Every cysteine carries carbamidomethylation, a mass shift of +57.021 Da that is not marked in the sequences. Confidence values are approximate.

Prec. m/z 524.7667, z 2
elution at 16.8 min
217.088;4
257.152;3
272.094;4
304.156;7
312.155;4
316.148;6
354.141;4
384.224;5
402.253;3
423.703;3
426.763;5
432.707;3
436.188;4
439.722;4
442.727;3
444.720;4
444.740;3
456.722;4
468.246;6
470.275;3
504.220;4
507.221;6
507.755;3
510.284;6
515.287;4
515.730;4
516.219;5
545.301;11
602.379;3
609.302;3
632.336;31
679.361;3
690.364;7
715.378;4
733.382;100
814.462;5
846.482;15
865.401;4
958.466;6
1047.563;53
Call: DSITSQLER (prob. 98%)
Chemical formula: C42H73N13O18
Calculated mass: 1047.5197 Da
Intensity explained: 49%
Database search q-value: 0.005
Protein match: Small ribosomal subunit protein uS3 (rpsC, P0A7V5)
Position in protein: 118-126
Cleavage: one end was not made by the enzyme
Residues whose order the peaks leave open: D1-S2, Q6-L7, E8-R9
Interpreted peaks:
733.382  y6
632.336  y5
846.482  y7
545.301  y4
304.156  y2
316.148  b3
504.220  b5
715.378  y6-H2O

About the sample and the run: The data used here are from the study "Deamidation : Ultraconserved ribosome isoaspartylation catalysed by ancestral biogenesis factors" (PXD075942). Biological source: Escherichia coli. Conditions of this sample: dose: 100 ng injected. The protease used was trypsin. Instrument of acquisition: timsTOF Pro 2.